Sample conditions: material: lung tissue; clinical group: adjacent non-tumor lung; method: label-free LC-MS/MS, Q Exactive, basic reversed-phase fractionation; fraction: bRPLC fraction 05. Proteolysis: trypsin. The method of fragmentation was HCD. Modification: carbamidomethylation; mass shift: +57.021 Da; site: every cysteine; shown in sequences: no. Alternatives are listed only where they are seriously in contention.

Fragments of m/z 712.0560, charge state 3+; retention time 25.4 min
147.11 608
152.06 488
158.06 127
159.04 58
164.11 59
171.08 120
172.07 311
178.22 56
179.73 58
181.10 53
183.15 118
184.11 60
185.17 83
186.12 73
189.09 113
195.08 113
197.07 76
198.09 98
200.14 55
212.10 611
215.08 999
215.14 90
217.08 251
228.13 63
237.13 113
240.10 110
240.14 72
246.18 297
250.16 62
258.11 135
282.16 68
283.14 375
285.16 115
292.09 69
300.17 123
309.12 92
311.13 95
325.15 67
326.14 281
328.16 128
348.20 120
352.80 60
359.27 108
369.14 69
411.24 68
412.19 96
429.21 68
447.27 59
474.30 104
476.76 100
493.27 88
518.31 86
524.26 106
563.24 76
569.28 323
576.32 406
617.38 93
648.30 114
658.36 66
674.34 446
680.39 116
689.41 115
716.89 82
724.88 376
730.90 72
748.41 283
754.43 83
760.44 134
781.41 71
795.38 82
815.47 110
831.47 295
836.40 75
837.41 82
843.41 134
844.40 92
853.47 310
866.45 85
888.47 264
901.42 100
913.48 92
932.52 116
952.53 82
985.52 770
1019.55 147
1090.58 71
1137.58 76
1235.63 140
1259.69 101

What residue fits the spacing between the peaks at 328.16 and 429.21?
Here the gap is 101.05, a match for threonine (T) with its residue mass of 101.05.

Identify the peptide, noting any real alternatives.
(+43.01)-NGLTPLHVAVHHNNLDIVK
How sure: confident

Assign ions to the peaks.
b2 215.08
b18-18(2+) 985.52
y1 147.11
y15(2+) 853.47
y2 246.18
y13(2+) 748.41
b3 328.16
b1 158.06
a3 300.17
int PLH 348.20
y7 815.47
y3 359.27
y4 474.30
y11 1259.69
y8(2+) 476.76
b4-17 412.19
b3-17 311.13
int PLHVAV 617.38
int PLHVA 518.31
y8 952.53
b2-18 197.07
b4 429.21